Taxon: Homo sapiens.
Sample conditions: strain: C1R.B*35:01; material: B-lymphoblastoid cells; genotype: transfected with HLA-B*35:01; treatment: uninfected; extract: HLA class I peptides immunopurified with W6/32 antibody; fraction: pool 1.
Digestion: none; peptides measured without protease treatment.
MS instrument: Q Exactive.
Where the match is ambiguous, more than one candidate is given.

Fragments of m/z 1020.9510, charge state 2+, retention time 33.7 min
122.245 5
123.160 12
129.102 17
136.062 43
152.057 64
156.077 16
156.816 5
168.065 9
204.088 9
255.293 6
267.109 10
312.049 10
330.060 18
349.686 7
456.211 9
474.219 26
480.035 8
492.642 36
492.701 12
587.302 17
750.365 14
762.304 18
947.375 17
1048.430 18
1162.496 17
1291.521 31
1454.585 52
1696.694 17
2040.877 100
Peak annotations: y1 at 156.08; y6 at 762.30; y8 at 947.38; y9 at 1048.43; y11 at 1291.52; y12 at 1454.59; y14 at 1696.69; b4 at 474.22; b5 at 587.30; b6 at 750.37; y2-H2O at 267.11; b4-H2O at 456.21; p at 2040.88
Match: TDKELYENTGQSNFEEH (prob. 0.99)
Precursor error: +8.1 ppm
Bond coverage: 8 of 16
Source protein: Protein GAPT (GAPT, Q8N292)
Measured neutral mass: 2039.887 Da